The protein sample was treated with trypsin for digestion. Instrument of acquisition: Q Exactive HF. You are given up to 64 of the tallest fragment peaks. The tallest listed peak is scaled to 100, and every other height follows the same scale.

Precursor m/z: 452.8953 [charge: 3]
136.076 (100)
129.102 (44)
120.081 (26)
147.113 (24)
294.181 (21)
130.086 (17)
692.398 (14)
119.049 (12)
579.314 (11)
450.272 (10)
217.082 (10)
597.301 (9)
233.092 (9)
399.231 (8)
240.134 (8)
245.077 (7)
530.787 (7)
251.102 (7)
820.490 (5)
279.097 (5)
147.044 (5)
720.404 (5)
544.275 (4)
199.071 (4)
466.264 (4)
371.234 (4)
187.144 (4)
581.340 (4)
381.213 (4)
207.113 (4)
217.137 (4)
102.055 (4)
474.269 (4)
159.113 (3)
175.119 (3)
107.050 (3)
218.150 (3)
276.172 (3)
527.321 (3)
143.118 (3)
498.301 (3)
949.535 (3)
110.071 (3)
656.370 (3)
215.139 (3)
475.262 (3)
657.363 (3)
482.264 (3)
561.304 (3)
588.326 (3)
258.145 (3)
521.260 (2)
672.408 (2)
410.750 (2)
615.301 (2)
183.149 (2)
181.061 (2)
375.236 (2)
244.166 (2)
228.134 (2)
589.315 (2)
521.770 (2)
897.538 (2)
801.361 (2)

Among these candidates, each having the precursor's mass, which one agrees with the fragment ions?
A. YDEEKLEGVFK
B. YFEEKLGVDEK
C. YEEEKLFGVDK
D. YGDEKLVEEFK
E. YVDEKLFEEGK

The answer is A.

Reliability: 99%
Fragment matches: 147.113 (y1) | 294.181 (y2) | 450.272 (y4) | 579.314 (y5) | 692.398 (y6) | 820.490 (y7) | 410.750 (y7(2+)) | 949.535 (y8) | 597.301 (y10(2+)) | 279.097 (b2) | 129.102 (y1-18) | 130.086 (y1-17) | 276.172 (y2-18) | 375.236 (y3-18) | 561.304 (y5-18) | 466.264 (y8-18(2+)) | 530.787 (y9-18(2+)) | 251.102 (a2) | 217.082 (int. DE-28) | 240.134 (int. EK-18) | 245.077 (int. DE) | 258.145 (int. EK) | 102.055 (imm E) | 120.081 (imm F) | 136.076 (imm Y)